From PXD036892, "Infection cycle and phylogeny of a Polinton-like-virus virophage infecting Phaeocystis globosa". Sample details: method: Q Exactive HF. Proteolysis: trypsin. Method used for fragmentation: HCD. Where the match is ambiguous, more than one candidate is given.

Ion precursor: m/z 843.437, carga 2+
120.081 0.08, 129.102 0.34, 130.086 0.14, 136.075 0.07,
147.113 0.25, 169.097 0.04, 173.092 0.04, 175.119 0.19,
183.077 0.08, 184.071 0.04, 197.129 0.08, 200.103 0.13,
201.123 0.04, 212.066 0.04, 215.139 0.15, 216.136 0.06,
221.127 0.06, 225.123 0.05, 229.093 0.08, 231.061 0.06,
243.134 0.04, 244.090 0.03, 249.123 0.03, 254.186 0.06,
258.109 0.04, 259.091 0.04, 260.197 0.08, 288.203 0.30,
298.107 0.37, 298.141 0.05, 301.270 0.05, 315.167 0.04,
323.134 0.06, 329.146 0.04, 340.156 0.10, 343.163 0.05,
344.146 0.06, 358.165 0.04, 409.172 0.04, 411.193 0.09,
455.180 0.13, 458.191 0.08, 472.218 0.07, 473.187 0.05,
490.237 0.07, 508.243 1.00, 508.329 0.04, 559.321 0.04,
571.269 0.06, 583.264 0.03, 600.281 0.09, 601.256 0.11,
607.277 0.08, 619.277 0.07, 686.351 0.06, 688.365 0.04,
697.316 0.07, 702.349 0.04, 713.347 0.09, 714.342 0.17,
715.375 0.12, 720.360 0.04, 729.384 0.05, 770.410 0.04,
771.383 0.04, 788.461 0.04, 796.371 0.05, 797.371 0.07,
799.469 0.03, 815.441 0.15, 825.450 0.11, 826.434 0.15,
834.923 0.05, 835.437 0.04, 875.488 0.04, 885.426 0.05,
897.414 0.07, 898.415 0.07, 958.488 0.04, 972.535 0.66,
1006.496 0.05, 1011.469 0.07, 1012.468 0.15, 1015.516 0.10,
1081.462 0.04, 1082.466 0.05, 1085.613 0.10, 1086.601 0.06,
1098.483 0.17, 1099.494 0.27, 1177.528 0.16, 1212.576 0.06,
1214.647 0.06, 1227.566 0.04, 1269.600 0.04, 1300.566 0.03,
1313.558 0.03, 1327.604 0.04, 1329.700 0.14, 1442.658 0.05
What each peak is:
ion	m/z
y1 +K	147.113
y2 +I	260.197
y7	788.461
y8 +S	875.488
y9 +P	972.535
y10 +L	1085.613
y11 +E	1214.647
y12 +D	1329.700
y13++ +K	729.384
b2 +NN	229.093
b4 +KD	472.218
b5 +E	601.256
b6 +L	714.342
b8 +PS	898.415
y1-H2O	129.102
y1-NH3	130.086
b2-NH3	212.066
b3-NH3	340.156
b4-NH3	455.180
b6-NH3	697.316
a6	686.351
precursor-NH3++	834.923
int. PSGT	343.163
Putative IDs:
  NNKDELPSGTQEIIK	high
Molecular formula: C71H120N20O27 | Theoretical neutral mass: 1684.8632 Da | Cleavages seen: 9 of 14 | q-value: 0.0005 | Measured neutral mass: 1684.859 Da | Order not shown by the fragments: G9-I13